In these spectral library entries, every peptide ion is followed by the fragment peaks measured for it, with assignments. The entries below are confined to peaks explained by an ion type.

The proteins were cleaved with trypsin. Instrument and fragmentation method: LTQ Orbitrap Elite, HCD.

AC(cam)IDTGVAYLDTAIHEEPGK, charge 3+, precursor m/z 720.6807
[
129.101:398 (y1-H2O)
136.075:973 (immonium Y)
147.111:197 (y1)
204.079:215 (a2)
228.132:279 (internal GVA)
232.075:999 (b2)
301.185:371 (y3)
696.331:307 (y6)
722.355:222 (y13^2)
800.397:257 (y15^2)
809.427:305 (y7)
908.448:211 (y17^2)
981.497:234 (y9)
1096.521:396 (y10)
1209.612:409 (y11)
1372.669:478 (y12)
1443.718:519 (y13)
]
Confidence: 0.99

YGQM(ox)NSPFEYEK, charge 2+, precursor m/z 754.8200
[
129.101:411 (y1-H2O)
130.086:200 (y1-NH3)
136.075:489 (immonium Y)
147.112:396 (y1)
258.143:214 (y2-H2O)
276.155:306 (y2)
349.151:324 (b3)
439.218:401 (y3)
496.184:136 (b4)
635.773:164 (y10-H2O^2)
812.380:999 (y6)
899.412:234 (y7)
1013.464:406 (y8)
1160.481:243 (y9)
1271.521:156 (y10-NH3)
]
Confidence: 0.99

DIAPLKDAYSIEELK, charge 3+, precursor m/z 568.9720
[
129.102:159 (y1-H2O)
130.086:36 (y1-NH3)
136.075:177 (immonium Y)
141.102:57 (internal AP-CO)
147.112:70 (y1)
157.132:39 (internal IA-CO)
169.096:45 (internal AP)
183.149:63 (internal PL-CO)
185.129:32 (internal IA)
201.123:999 (a2)
211.144:41 (internal PL)
229.117:301 (b2)
242.187:36 (y2-H2O)
260.197:77 (y2)
282.183:35 (internal IAP)
300.156:48 (b3)
339.240:61 (internal PLK)
518.282:102 (y4)
525.306:48 (internal PLKDA)
598.314:101 (y10^2)
631.366:78 (y5)
654.863:45 (y11^2)
703.380:289 (y12^2)
718.395:196 (y6)
729.903:52 (y13-H2O^2)
738.901:619 (y13^2)
824.466:70 (b8)
881.465:61 (y7)
1049.517:32 (y9-H2O)
1067.517:177 (y9)
1195.618:123 (y10)
1308.710:37 (y11)
]
Confidence: 0.99

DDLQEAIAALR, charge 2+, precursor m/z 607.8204
[
175.118:139 (y1)
231.059:79 (b2)
413.246:196 (y4-NH3)
430.279:188 (y4)
454.196:130 (b4-H2O)
526.332:128 (y5-NH3)
543.359:139 (y5)
614.397:268 (y6)
743.452:999 (y7)
871.500:285 (y8)
]
Confidence: 0.99